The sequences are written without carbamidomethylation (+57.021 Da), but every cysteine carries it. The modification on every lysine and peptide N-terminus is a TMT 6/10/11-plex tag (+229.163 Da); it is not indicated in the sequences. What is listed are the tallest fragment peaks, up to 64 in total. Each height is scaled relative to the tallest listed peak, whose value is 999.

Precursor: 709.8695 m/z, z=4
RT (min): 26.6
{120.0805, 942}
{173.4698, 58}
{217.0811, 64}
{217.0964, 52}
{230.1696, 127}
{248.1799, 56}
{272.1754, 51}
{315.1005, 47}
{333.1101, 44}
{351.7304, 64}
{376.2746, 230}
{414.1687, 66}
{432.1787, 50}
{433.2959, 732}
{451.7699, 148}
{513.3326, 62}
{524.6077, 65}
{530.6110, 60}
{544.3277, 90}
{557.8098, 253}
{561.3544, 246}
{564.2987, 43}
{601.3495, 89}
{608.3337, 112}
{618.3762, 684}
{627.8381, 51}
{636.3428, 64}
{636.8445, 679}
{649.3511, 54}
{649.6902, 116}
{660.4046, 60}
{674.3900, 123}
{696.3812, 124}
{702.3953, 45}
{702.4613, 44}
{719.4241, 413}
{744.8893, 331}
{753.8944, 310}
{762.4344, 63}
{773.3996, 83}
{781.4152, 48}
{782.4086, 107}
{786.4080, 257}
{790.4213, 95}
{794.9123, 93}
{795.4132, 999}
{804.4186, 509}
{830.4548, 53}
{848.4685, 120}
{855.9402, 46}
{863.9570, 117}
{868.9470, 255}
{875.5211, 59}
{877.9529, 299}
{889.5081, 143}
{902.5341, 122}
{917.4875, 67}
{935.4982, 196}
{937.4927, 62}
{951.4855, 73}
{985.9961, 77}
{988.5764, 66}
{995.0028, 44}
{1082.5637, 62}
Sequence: KN(+0.98)AEPDTGFSTFFSETGQGK, 99%
Modifications: deamidation on N2
Chemical formula: C118[13C]12H197N26[15N]3O41
Calculated mass: 2835.4535 Da
Cleavages seen: 15 of 19
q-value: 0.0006
Source protein: Tubulin alpha chain (CTHT_0015250, G0S1Y1)
Position in protein: 41-60
Organism: Chaetomium thermophilum
Measured neutral mass: 2835.449 Da
Fragment matches:
{120.0805, 942} "immonium F"
{173.4698, 58} "?"
{217.0811, 64} "internal-DT"
{217.0964, 52} "?"
{230.1696, 127} "whole tag"
{248.1799, 56} "?"
{272.1754, 51} "?"
{315.1005, 47} "?"
{333.1101, 44} "?"
{351.7304, 64} "b2^2+"
{376.2746, 230} "y1"
{414.1687, 66} "?"
{432.1787, 50} "?"
{433.2959, 732} "y2"
{451.7699, 148} "b4^2+"
{513.3326, 62} "?"
{524.6077, 65} "?"
{530.6110, 60} "?"
{544.3277, 90} "y3-NH3"
{557.8098, 253} "b6^2+"
{561.3544, 246} "y3"
{564.2987, 43} "?"
{601.3495, 89} "y4-NH3"
{608.3337, 112} "b7^2+"
{618.3762, 684} "y4"
{627.8381, 51} "b8-H2O^2+"
{636.3428, 64} "?"
{636.8445, 679} "b8^2+"
{649.3511, 54} "?"
{649.6902, 116} "?"
{660.4046, 60} "?"
{674.3900, 123} "?"
{696.3812, 124} "?"
{702.3953, 45} "y5-NH3"
{702.4613, 44} "?"
{719.4241, 413} "y5"
{744.8893, 331} "b10-H2O^2+"
{753.8944, 310} "b10^2+"
{762.4344, 63} "?"
{773.3996, 83} "?"
{781.4152, 48} "?"
{782.4086, 107} "?"
{786.4080, 257} "?"
{790.4213, 95} "?"
{794.9123, 93} "?"
{795.4132, 999} "b11-H2O^2+"
{804.4186, 509} "b11^2+"
{830.4548, 53} "y6-H2O"
{848.4685, 120} "y6"
{855.9402, 46} "?"
{863.9570, 117} "?"
{868.9470, 255} "b12-H2O^2+"
{875.5211, 59} "?"
{877.9529, 299} "b12^2+"
{889.5081, 143} "?"
{902.5341, 122} "b4"
{917.4875, 67} "y7-H2O"
{935.4982, 196} "y7"
{937.4927, 62} "?"
{951.4855, 73} "b13^2+"
{985.9961, 77} "b14-H2O^2+"
{988.5764, 66} "?"
{995.0028, 44} "b14^2+"
{1082.5637, 62} "y8"

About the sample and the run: The material is from Thermochaetoides thermophila. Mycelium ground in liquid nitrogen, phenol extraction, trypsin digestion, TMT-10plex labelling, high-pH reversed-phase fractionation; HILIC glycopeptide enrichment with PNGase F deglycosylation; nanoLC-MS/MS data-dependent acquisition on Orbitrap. Sample conditions: strain: CGMCC 3.17990; material: mycelium; medium: CCM medium; time: 3 days growth; temperature: 30, 50 and 55 °C mixed in one TMT set; fraction: 17. Proteolysis: trypsin. The spectra come from Q Exactive Plus, and fragmentation was by HCD.